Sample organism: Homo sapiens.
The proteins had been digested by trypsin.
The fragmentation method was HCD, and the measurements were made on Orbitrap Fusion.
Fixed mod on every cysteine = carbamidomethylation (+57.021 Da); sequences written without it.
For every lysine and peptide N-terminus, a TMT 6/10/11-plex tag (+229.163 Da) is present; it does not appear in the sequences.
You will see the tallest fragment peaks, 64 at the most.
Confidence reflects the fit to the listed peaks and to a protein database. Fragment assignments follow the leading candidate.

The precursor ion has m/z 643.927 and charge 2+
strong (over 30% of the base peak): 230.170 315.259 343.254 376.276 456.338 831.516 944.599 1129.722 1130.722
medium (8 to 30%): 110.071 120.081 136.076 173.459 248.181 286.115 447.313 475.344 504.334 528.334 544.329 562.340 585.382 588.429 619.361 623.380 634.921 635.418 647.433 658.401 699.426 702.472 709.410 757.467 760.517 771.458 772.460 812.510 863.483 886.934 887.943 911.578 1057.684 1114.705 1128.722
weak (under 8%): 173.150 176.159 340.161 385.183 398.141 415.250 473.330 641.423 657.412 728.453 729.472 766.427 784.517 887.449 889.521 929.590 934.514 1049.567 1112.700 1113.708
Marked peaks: 376.276 (y1 +K), 475.344 (y2 +V), 588.429 (y3 +L), 702.472 (y4 +N), 831.516 (y5 +E), 944.599 (y6 +I), 343.254 (b1 +I), 456.338 (b2 +I), 585.382 (b3 +E), 699.426 (b4 +N), 812.510 (b5 +L), 911.578 (b6 +V), 315.259 (a1), 784.517 (a5), 634.921 (parent-H2O^2+), 635.418 (parent-NH3^2+), 230.170 (whole tag)
Putative peptide: IIENLVK
Match confidence: 99%
Theoretical neutral mass: 1285.8375 Da
Bond coverage: 6 of 6
Measured neutral mass: 1285.839 Da
Likely interfering peptide: NALLSLAK [z=2] - 415.250 (b2), 447.313 (y2), 528.334 (b3), 641.423 (b4), 647.433 (y4), 728.453 (b5), 760.517 (y5)